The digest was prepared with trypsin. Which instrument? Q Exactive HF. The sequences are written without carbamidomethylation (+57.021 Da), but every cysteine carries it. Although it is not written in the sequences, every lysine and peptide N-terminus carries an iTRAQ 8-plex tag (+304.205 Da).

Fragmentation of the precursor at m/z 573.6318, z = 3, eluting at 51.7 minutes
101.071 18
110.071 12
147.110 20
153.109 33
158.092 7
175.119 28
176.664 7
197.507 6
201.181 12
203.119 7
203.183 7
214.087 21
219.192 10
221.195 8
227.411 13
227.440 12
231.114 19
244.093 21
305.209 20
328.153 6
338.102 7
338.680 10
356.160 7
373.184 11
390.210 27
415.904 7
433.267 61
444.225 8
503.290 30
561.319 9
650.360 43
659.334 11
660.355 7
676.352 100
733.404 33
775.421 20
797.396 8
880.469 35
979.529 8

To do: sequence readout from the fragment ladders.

Precursor at m/z 573.6318 and 3+, hence neutral mass 1717.874 Da.

y ladder, starting at 19.018 for water plus a proton, read from the C-terminus:
y1 175.119: +156.101 = R
y3 390.210: +215.091 = a gap consistent with N + T, or Q + S
y4 503.290: +113.080 = L/I
y5 650.360: +147.070 = F
y6 797.396: +147.036 = M(+15.99)
End of the y ladder to MH+: 921.48 = unidentified residues

b series | from N-terminus | start H+ (1.007):
b1 433.267: +432.260 = Q with the terminal +304.21
b2 561.319: +128.052 = Q
b3 676.352: +115.033 = D
b4 775.421: +99.069 = V

b 775.421 plus y 797.396 differs from the neutral mass plus two protons by 147.07 = F

Sequence with mass gaps: QQDVFM[+15.9949]FL[215.091]R. Each L may be isoleucine.

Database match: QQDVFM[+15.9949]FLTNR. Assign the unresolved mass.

- TN: calculated 215.091, observed 215.091
Whole peptide: calculated 1717.876 Da, measured 1717.874.

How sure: 99%
Matched peaks:
Imm-Q: 101.071
y1-NH3: 158.092
y1: 175.119
int(QD): 244.093
whole tag: 305.209
y3-NH3: 373.184
y3: 390.210
b1: 433.267
y4: 503.290
b2: 561.319
y5: 650.360
b3-NH3: 659.334
b3: 676.352
b4: 775.421
y6: 797.396
y7-CH4SO: 880.469
y8-CH4SO: 979.529